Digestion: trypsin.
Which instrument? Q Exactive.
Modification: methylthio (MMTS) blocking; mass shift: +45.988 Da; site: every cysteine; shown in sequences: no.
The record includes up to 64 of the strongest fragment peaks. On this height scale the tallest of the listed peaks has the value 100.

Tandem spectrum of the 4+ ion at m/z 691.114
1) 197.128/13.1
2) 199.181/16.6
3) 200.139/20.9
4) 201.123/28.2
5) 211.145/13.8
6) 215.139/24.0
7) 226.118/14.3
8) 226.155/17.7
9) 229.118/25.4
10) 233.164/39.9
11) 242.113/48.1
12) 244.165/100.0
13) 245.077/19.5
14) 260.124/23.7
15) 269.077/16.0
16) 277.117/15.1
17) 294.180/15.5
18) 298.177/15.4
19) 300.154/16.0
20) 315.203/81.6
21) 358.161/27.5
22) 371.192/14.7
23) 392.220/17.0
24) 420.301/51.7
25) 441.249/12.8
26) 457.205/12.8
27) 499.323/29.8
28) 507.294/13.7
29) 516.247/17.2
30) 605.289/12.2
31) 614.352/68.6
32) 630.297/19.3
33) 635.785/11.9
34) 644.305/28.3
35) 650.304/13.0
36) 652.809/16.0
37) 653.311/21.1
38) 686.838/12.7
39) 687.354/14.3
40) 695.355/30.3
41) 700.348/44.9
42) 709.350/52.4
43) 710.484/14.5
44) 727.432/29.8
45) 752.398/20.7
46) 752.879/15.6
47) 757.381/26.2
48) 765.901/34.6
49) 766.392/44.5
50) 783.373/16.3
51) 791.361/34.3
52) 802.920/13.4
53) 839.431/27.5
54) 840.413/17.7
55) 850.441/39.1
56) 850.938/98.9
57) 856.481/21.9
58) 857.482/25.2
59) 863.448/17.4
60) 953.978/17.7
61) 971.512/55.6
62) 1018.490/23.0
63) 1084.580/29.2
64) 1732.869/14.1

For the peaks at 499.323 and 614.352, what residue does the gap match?
A difference of 115.029 is observed; it matches aspartate (D), residue mass 115.027.

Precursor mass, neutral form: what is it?
A neutral mass of 2760.427 Da follows from (m/z − 1.00728) × 4.

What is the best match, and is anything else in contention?
KAFEEADKNSPSIIFIDELDAIAPK
Assignment confidence: 0.99
Runners-up: n/a

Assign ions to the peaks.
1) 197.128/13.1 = none
2) 199.181/16.6 = none
3) 200.139/20.9 = b2
4) 201.123/28.2 = internal SI
5) 211.145/13.8 = none
6) 215.139/24.0 = none
7) 226.118/14.3 = none
8) 226.155/17.7 = y2-H2O
9) 229.118/25.4 = internal ID
10) 233.164/39.9 = none
11) 242.113/48.1 = none
12) 244.165/100.0 = y2
13) 245.077/19.5 = internal DE
14) 260.124/23.7 = none
15) 269.077/16.0 = none
16) 277.117/15.1 = internal FE
17) 294.180/15.5 = none
18) 298.177/15.4 = y3-NH3
19) 300.154/16.0 = internal LDA
20) 315.203/81.6 = y3
21) 358.161/27.5 = internal IDE
22) 371.192/14.7 = internal DAIA
23) 392.220/17.0 = none
24) 420.301/51.7 = none
25) 441.249/12.8 = none
26) 457.205/12.8 = none
27) 499.323/29.8 = y5
28) 507.294/13.7 = none
29) 516.247/17.2 = none
30) 605.289/12.2 = b5
31) 614.352/68.6 = y6
32) 630.297/19.3 = none
33) 635.785/11.9 = none
34) 644.305/28.3 = b12-NH3++
35) 650.304/13.0 = none
36) 652.809/16.0 = b12++
37) 653.311/21.1 = b12++ 13C
38) 686.838/12.7 = none
39) 687.354/14.3 = none
40) 695.355/30.3 = none
41) 700.348/44.9 = b13-H2O++
42) 709.350/52.4 = b13++
43) 710.484/14.5 = none
44) 727.432/29.8 = y7
45) 752.398/20.7 = none
46) 752.879/15.6 = none
47) 757.381/26.2 = b14-NH3++
48) 765.901/34.6 = b14++
49) 766.392/44.5 = none
50) 783.373/16.3 = none
51) 791.361/34.3 = b7
52) 802.920/13.4 = none
53) 839.431/27.5 = b15++
54) 840.413/17.7 = none
55) 850.441/39.1 = none
56) 850.938/98.9 = none
57) 856.481/21.9 = y8
58) 857.482/25.2 = none
59) 863.448/17.4 = none
60) 953.978/17.7 = none
61) 971.512/55.6 = y9
62) 1018.490/23.0 = none
63) 1084.580/29.2 = y10
64) 1732.869/14.1 = none

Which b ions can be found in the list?
b2, b5, b7, b12, b13, b14 and b15.

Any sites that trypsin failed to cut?
Total missed: 2 (after K1 and K8).

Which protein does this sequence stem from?
Transitional endoplasmic reticulum ATPase-like (LOC113465407, A0A3Q0IHN5), residues 182 to 206; number of other genes with the same peptide: 1.